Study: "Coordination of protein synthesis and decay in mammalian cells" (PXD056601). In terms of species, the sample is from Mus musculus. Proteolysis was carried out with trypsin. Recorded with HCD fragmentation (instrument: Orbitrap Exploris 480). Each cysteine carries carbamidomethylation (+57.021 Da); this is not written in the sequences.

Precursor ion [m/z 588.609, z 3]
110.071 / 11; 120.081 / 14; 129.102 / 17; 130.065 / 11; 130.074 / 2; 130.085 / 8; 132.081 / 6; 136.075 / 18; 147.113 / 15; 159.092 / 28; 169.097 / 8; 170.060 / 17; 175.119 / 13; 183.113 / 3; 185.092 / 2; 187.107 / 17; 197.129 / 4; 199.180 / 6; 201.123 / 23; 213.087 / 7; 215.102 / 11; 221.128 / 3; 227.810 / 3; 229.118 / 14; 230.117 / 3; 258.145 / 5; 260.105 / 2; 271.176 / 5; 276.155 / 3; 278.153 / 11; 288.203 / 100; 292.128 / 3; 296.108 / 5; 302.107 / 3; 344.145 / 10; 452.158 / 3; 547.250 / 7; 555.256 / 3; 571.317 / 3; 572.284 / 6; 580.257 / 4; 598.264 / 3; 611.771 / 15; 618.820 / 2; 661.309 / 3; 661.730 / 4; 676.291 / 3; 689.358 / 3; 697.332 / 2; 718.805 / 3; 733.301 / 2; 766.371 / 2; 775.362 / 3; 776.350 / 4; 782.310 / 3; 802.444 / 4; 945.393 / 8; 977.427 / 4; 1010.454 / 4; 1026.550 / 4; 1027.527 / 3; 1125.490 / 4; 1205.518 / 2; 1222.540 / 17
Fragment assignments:
147.113  y1
278.153  y2
547.250  y5
676.291  y6
775.362  y7
1125.490  y10
1222.540  y11
611.771  y11²⁺
661.309  y12²⁺
215.102  b2
776.350  b7
129.102  y1-H2O
130.085  y1-NH3
1205.518  y11-NH3
187.107  a2
344.145  int(DID)
First choice: VDIDVPDVNVEGPDMK with a sodium ion in place of a proton (+21.982 Da); the site is not settled (prob. 0.90)
From protein: AHNAK nucleoprotein (Ahnak, E9Q616) | Species: Mus musculus | Measured neutral mass: 1762.805 Da